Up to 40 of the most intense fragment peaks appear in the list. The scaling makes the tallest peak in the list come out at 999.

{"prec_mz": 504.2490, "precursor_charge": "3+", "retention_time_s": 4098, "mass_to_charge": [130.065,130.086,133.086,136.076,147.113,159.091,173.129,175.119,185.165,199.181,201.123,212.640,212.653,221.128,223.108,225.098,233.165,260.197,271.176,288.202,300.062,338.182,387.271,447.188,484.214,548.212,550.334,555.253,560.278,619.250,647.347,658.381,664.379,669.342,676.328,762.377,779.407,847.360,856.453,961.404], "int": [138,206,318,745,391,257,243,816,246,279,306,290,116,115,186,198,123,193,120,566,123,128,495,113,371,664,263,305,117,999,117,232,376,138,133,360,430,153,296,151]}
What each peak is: y1 +R (175.12), y2 +I (288.20), y3 +V (387.27), y4 +Y (550.33), y5 +N (664.38), y6 +D (779.41), b4 (548.21), b5 +A (619.25), b7 +LD (847.36), b8 +N (961.40), y2-NH3 (271.18), y5-NH3 (647.35), y6-NH3 (762.38), b4-CH4SO (484.21), b5-CH4SO (555.25), immonium Y (136.08)
Match: RM(+15.99)EDALDNYVIR, near certain, 99%
Modifications: oxidation on M2
Precursor mass error: +0.4 ppm
Intensity explained: 59%
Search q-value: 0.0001
Protein: Propionyl-CoA carboxylase alpha chain, mitochondrial (Pcca, Q91ZA3)
Residues: 461-472
Taxon: Mus musculus

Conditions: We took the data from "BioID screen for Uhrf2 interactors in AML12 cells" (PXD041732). Sample origin: Mus musculus. Cells lysed in BioID buffer; biotinylated proteins captured on streptavidin Dynabeads, washed, on-bead trypsin digestion overnight; peptides in 3% acetonitrile/0.1% formic acid analysed by LC-MS/MS on a Q Exactive HF. Recorded for this sample: strain: AML12; material: hepatocyte cell line cells; genotype: doxycycline-inducible Uhrf2-BioID; treatment: doxycycline + MG-132; dose: doxycycline 10 ug/ml, MG-132 5 uM; medium: DMEM, 10% FBS, 1% penicillin/streptomycin, 50 uM biotin; extract: streptavidin pull-down of biotinylated proteins. The peptides result from digestion with trypsin. The measurements were made on Q Exactive HF.